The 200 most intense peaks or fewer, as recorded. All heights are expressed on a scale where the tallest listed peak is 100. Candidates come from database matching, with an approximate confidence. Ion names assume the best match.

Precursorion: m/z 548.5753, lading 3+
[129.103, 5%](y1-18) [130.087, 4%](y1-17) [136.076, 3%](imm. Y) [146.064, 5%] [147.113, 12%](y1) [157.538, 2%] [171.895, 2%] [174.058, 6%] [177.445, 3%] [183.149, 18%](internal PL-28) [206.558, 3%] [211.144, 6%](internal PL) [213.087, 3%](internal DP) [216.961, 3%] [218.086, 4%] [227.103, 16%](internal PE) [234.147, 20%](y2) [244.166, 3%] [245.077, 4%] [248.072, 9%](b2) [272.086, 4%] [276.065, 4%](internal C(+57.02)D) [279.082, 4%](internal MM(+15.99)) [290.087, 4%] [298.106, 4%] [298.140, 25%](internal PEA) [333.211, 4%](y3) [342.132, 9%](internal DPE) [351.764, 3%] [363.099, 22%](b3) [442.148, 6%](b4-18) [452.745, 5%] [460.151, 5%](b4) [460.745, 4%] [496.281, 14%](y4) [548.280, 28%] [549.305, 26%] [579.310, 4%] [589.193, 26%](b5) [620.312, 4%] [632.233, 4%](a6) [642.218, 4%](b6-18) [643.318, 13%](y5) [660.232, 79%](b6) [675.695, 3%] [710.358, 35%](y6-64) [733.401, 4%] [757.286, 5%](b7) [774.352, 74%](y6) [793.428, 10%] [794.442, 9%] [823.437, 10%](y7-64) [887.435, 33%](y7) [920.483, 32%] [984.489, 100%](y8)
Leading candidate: SC(+57.02)DPEAPLMM(+15.99)YVSK (secure)
Modifications: carbamidomethylation on C2 and oxidation on M10
Molecular formula: C69H110N16O24S3
Error: -0.0 ppm
Neutral mass: 1642.704 Da
Stretches of unproven order: S1-C2

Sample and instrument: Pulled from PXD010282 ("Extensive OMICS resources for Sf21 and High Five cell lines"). The study covers Spodoptera frugiperda and Trichoplusia ni. Conditions of this sample: strain: High Five; material: cells; extract: tryptic peptides, high pH reversed-phase prefractionated; method: MaxQuant Andromeda peak list, HCD FTMS. Protease for the digest: trypsin. These are deconvoluted peaks, so an ion of higher charge, the precursor included, can appear at its 1+ m/z.